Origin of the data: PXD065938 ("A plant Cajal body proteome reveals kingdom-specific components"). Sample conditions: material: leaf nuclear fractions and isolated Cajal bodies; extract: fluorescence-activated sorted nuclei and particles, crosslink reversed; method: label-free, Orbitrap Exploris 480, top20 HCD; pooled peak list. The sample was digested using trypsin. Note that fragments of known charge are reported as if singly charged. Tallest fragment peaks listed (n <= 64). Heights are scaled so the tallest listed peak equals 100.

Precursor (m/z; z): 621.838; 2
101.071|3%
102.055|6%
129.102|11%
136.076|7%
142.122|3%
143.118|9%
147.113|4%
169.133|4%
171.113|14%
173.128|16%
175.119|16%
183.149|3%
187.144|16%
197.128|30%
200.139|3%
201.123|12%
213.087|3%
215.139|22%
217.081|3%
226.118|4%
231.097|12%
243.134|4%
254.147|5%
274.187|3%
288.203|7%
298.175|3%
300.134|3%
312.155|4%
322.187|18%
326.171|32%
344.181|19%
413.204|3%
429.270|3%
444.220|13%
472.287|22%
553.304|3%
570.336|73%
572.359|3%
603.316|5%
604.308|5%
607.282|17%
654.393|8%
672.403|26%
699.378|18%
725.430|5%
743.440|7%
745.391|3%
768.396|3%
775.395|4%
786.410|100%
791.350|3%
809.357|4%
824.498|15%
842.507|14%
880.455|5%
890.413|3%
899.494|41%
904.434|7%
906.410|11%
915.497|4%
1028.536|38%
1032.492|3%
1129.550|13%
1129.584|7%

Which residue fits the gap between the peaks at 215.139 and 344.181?
Observed 129.042, residue mass 129.043, matched to glutamate (E).

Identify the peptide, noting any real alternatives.
LTEISEPAQVR
Confidence in the match: high, 99%

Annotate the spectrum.
y1 at 175.119 | y2 at 274.187 | y5 at 570.336 | y6 at 699.378 | y7 at 786.410 | y8 at 899.494 | y9 at 1028.536 | y10 at 1129.584 | b2 at 215.139 | b3 at 344.181 | y5-NH3 at 553.304 | y7-H2O at 768.396 | b2-H2O at 197.128 | b3-H2O at 326.171 | a2 at 187.144 | int(IS-CO) at 173.128 | int(IS) at 201.123 | int(TE-H2O) at 213.087 | int(SE) at 217.081 | int(TE) at 231.097 | int(EI) at 243.134 | Q immonium at 101.071 | E immonium at 102.055

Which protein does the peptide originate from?
Topless-related protein 4 isoform X1 (LOC104223255, A0A1U7WFE8, Nicotiana sylvestris), residues 760 to 770; number of other genes with the same peptide: 2.

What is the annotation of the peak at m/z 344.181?
What appears at m/z 344.181 is b3, namely the first 3 residues (LTE), charge 1+.

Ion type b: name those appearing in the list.
b2 and b3.

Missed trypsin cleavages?
Missed sites: 0.